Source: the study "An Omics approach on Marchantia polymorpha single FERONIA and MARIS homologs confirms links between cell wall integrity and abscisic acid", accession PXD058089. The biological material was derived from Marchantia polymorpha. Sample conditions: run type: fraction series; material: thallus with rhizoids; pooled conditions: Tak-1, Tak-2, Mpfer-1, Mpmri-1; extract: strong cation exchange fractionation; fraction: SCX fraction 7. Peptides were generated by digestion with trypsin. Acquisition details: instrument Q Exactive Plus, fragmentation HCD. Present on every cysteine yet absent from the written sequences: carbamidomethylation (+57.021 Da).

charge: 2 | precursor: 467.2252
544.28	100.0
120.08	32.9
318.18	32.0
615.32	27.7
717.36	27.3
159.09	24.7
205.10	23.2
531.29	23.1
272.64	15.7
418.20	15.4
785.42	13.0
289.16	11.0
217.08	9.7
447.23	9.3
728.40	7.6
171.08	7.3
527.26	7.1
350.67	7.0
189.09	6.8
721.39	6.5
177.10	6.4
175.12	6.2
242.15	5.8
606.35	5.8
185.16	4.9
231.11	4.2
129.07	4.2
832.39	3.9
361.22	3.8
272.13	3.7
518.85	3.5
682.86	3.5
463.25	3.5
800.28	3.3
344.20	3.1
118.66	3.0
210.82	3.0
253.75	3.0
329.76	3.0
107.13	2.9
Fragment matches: [(175.12, "y1 +R"), (289.16, "y2 +N"), (418.20, "y3 +E"), (531.29, "y4 +I"), (717.36, "y5 +W"), (832.39, "y6 +D"), (217.08, "b2 +TD"), (272.13, "y2-NH3"), (350.67, "y5-NH3^2"), (189.09, "a2"), (159.09, "Imm-W")]
Peptide call: TDWIENR
Probability correct: 0.99
PTMs: none
Formula: C40H60N12O14
Monoisotopic mass: 932.4352 Da
Precursor error: +0.7 ppm
Matched intensity: 28%
Backbone bonds with an ion: 6 of 6
Protein: arginine--tRNA ligase (AXG93_3459s1170, A0A176W4C6)
Location: 195-201
Stretches of unproven order: none
Probable co-eluting peptide: FGLAPSANR, charge 2, m/z 466.75; its peaks: b2 205.10, b3 318.18, y4 447.23, y5 544.28, y6 615.32, y7 728.40, y8 785.42